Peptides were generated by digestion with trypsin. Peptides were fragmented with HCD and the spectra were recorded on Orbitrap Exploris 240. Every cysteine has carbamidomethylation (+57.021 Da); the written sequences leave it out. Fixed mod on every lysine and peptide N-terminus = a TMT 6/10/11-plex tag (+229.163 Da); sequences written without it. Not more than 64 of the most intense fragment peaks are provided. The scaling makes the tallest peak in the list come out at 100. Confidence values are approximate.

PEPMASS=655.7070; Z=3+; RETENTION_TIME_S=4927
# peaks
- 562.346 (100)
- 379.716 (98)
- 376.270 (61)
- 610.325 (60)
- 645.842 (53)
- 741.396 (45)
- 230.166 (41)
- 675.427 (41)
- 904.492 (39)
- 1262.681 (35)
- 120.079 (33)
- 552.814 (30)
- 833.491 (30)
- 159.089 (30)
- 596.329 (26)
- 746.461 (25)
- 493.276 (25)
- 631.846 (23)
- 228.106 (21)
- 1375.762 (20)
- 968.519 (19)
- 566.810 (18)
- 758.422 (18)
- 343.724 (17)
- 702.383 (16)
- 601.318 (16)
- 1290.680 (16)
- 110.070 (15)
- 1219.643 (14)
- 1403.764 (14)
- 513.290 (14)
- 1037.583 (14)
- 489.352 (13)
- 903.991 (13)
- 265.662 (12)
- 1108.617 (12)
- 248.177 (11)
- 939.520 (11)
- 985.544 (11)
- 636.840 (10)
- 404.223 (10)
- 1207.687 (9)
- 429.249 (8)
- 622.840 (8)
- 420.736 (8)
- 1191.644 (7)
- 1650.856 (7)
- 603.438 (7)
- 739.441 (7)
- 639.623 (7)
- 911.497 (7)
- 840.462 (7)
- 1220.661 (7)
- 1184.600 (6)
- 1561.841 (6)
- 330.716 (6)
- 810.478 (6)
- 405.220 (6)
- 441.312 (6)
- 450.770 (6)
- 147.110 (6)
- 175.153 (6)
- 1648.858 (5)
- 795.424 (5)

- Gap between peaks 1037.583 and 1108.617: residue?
  A difference of 71.034 is observed; it matches alanine (A), residue mass 71.037.

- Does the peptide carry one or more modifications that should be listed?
  Negative.

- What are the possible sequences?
  SGRIDVAGFSALWK (confidence 99%)

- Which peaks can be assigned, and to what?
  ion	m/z
y2	562.35
b5^2	379.72
y1	376.27
b10^2	610.33
b11^2	645.84
b5-NH3	741.40
tag ion	230.17
y3	675.43
a11	1262.68
immonium F	120.08
y5	833.49
immonium W	159.09
y4	746.46
b8^2	493.28
a12	1375.76
b8-NH3	968.52
b9^2	566.81
b5	758.42
b12^2	702.38
b10-H2O^2	601.32
b11	1290.68
b10	1219.64
b12	1403.76
b3-NH3	513.29
y7	1037.58
b3^2	265.66
y8	1108.62
b8	985.54
b11-H2O^2	636.84
y9	1207.69
b6^2	429.25
b6-NH3^2	420.74
a10	1191.64
b7-NH3	911.50
b6-NH3	840.46
b13^2	795.42

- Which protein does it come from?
  Peflin (Pef1, Q8BFY6), residues 159 to 172.